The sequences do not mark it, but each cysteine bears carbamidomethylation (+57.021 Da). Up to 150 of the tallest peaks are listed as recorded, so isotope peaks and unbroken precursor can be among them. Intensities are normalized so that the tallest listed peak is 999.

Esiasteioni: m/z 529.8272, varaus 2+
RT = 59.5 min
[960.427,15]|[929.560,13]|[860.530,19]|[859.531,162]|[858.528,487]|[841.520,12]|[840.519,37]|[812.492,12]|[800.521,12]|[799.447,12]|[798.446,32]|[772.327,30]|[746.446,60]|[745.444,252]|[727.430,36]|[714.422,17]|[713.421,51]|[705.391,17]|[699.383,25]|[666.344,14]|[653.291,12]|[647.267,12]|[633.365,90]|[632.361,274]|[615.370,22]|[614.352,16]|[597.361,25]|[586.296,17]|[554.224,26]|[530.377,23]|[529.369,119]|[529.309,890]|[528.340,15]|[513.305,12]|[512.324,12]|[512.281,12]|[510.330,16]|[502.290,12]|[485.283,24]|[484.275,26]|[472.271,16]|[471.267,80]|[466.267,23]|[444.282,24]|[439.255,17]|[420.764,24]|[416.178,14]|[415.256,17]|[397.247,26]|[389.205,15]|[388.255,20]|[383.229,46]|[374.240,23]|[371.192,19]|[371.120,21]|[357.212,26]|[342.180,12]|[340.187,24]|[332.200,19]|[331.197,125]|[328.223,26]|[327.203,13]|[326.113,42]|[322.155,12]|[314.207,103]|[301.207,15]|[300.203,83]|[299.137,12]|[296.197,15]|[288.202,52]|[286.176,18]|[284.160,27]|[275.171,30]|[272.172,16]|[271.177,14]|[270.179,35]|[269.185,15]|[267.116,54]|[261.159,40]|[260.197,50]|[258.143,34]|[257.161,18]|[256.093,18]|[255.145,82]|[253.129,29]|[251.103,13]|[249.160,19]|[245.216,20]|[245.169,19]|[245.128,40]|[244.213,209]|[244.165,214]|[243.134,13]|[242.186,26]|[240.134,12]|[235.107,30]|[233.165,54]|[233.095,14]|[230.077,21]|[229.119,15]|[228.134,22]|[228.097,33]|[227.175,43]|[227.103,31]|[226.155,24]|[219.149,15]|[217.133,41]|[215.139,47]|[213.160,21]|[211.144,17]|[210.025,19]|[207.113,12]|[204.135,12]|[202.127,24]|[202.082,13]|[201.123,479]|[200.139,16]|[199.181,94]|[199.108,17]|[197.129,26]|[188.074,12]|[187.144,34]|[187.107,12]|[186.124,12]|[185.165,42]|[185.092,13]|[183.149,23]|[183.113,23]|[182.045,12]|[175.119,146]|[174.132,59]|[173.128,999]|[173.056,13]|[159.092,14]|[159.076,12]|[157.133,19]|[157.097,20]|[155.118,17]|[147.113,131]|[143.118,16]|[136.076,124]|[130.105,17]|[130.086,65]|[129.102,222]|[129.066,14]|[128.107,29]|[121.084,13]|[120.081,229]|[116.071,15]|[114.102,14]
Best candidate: TVLLTSLSPK
Reliability: 0.99
Chemical formula: C48H87N11O15
Calculated monoisotopic mass: 1057.6383 Da
Mass error: +1.4 ppm
Intensity explained: 53%
Bond coverage: 7 of 9
From protein: Wntless-like transmembrane domain-containing protein (EHI_139040, C4M4J4)
Protein's organism: Entamoeba histolytica
Precursor neutral mass: 1057.640 Da
Annotated peaks: 129.10 is y1-H2O | 130.09 is y1-NH3 | 130.11 is y1-H2O 13C | 147.11 is y1 | 157.10 is internal SP-CO | 173.13 is a2 | 174.13 is a2 13C | 183.11 is b2-H2O | 185.09 is internal SP | 185.17 is internal VL-CO | 187.14 is internal LT-CO | 197.13 is internal LT-H2O | 199.18 is internal LL-CO | 201.12 is b2 | 202.13 is b2 13C | 213.16 is internal VL | 215.14 is internal LT | 226.16 is y2-H2O | 227.18 is internal LL | 244.17 is y2 | 245.17 is y2 13C | 296.20 is b3-H2O | 314.21 is b3 | 328.22 is internal LLT | 331.20 is y3 | 332.20 is y3 13C | 389.21 is internal TSLS | 415.26 is internal LLTS | 420.76 is y8-H2O++ | 444.28 is y4 | 510.33 is b5-H2O | 513.31 is y5-H2O | 597.36 is b6-H2O | 614.35 is y6-H2O | 615.37 is b6 | 632.36 is y6 | 633.37 is y6 13C | 727.43 is y7-H2O | 745.44 is y7 | 746.45 is y7 13C | 840.52 is y8-H2O | 841.52 is y8-H2O 13C | 858.53 is y8 | 859.53 is y8 13C | 860.53 is y8 13C2

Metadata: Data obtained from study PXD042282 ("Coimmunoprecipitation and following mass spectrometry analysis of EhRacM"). organism=Entamoeba histolytica HM-1:IMSS. Sample details: strain: HM-1:IMSS; material: trophozoites; genotype: HA-EhRacM overexpression; treatment: DSP crosslinking; medium: BIS medium; extract: anti-HA co-immunoprecipitation eluate. The digestion used trypsin. Spectra from Orbitrap Fusion Lumos.